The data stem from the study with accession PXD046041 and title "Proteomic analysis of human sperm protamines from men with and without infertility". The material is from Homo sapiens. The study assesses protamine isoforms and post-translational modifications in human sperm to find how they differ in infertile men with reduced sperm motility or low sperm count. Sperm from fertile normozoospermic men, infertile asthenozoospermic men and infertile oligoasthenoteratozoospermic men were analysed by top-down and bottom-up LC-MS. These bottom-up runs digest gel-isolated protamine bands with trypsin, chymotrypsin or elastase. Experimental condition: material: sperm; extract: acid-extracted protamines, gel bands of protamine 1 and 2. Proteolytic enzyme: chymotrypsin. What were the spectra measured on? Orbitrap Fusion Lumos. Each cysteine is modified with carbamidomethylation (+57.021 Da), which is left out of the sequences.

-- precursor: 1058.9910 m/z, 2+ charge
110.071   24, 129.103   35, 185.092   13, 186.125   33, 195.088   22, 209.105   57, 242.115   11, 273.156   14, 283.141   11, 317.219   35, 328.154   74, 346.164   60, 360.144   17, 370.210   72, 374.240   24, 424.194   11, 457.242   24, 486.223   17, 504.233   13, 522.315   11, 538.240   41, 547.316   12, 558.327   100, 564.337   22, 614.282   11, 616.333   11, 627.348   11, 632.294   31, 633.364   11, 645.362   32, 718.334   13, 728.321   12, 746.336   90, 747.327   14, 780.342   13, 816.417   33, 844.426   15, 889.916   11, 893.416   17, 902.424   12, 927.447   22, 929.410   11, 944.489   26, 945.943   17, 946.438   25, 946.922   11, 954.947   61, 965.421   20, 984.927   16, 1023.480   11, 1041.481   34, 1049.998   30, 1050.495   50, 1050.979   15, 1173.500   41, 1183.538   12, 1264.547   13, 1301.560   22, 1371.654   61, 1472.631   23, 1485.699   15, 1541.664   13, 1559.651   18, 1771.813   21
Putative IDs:
#1 AHHGTQNPSQDQGNSPSGKGL: secure
Monoisotopic mass: 2115.9682 Da | Mass error: -0.4 ppm | Species: Homo sapiens | Precursor neutral mass: 2115.967 Da | Residues whose order the peaks leave open: G4-T5, P8-D11, G13-N14, P16-S17, K19-L21
Matched peaks: 110.071 H immonium; 185.092 int(PS); 186.125 int(GK); 195.088 int(HG); 209.105 b_2; 242.115 int(PSG); 273.156 int(SGK); 317.219 y_3; 328.154 b_3-H2O; 346.164 b_3; 370.210 int(PSGK); 374.240 y_4; 424.194 int(HGTQ); 486.223 b_5-H2O; 504.233 b_5; 558.327 y_6; 614.282 b_6-H2O; 627.348 y_7-H2O; 632.294 b_6; 645.362 y_7; 728.321 b_7-H2O; 746.336 b_7; 780.342 b_15^2; 816.417 y_9; 927.447 y_10-NH3; 944.489 y_10; 945.943 y_19-H2O^2; 946.438 y_19-NH3^2; 954.947 y_19^2; 984.927 b_20-NH3^2; 1023.480 y_20^2; 1049.998 prec-H2O^2; 1050.495 prec-NH3^2; 1173.500 b_11; 1301.560 b_12; 1371.654 y_14; 1472.631 b_14; 1485.699 y_15; 1541.664 b_15-H2O; 1559.651 b_15; 1771.813 y_18